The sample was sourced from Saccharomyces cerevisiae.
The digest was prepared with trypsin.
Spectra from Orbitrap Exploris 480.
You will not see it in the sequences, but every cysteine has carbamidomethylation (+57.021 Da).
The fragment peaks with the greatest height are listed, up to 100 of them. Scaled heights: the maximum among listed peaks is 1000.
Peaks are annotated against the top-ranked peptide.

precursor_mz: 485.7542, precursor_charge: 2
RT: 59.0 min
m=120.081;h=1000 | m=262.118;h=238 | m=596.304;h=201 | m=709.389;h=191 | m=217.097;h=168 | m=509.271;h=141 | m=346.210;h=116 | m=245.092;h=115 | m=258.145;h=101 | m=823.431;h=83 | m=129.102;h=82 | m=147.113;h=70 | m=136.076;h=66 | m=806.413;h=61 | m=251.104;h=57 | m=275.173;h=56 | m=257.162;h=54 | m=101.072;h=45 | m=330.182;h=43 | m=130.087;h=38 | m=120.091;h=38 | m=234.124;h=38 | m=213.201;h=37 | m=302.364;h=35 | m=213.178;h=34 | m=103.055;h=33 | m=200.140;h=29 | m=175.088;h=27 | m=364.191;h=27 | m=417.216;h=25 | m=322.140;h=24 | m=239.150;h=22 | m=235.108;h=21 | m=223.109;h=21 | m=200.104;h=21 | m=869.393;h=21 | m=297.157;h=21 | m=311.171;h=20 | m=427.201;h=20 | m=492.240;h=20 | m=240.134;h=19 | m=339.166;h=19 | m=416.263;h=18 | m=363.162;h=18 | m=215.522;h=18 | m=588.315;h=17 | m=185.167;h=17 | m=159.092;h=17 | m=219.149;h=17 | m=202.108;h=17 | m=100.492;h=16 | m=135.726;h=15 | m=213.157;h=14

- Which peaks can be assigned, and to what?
  y1 +K 147.113, y2 +Q 275.173, y3 +A 346.210, y4 +Y 509.271, y5 +S 596.304, y6 +L 709.389, y7 +N 823.431, b2 +FN 262.118, y1-H2O 129.102, y1-NH3 130.087, y2-H2O 257.162, y2-NH3 258.145, y4-NH3 492.240, y7-NH3 806.413, b2-NH3 245.092, a2 234.124, int. AQ 200.104, int. SY-CO 223.109, int. YA 235.108, int. SY 251.104, int. SYA 322.140, imm. Q 101.072, imm. F 120.081, imm. Y 136.076

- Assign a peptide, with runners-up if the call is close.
  FNLSYAQK - 0.99

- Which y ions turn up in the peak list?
  y1, y2, y3, y4, y5, y6 and y7.

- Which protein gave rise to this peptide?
  Non-selective voltage-gated ion channel 2 (POR2, P40478), residues 112 to 119.